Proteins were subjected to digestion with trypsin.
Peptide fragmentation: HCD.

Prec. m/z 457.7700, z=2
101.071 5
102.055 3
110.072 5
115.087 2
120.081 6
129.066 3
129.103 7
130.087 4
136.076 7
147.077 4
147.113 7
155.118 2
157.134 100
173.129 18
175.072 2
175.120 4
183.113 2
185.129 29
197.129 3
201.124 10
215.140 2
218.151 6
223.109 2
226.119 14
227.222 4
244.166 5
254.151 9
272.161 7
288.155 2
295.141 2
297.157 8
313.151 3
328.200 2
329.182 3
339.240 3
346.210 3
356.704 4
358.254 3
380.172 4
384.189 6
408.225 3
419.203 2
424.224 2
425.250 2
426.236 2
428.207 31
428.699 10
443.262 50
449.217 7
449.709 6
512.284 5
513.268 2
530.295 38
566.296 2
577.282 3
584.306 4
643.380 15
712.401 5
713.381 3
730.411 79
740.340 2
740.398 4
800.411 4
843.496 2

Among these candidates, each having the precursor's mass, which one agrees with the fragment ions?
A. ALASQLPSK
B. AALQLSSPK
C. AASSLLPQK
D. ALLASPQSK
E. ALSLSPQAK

E, that is, ALSLSPQAK. Matches among the b and y ions: 4 for A, 3 for B, 2 for C, 4 for D and 10 for E.

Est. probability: 99%
Peak assignments:
- imm(Q), 101.07
- y1-H2O, 129.10
- y1-NH3, 130.09
- y1, 147.11
- a2, 157.13
- b2, 185.13
- y2-NH3, 201.12
- y2, 218.15
- internal PQ, 226.12
- a3, 244.17
- b3-H2O, 254.15
- b3, 272.16
- internal SLS, 288.16
- internal SPQ-H2O, 295.14
- internal PQA, 297.16
- internal SPQ, 313.15
- y3-H2O, 328.20
- y3-NH3, 329.18
- y3, 346.21
- y7-H2O^2+, 356.70
- internal SPQA, 384.19
- y4-H2O, 425.25
- y4-NH3, 426.24
- y4, 443.26
- y5-H2O, 512.28
- y5-NH3, 513.27
- y5, 530.30
- y6, 643.38
- y7-H2O, 712.40
- y7-NH3, 713.38
- y7, 730.41
- y8, 843.50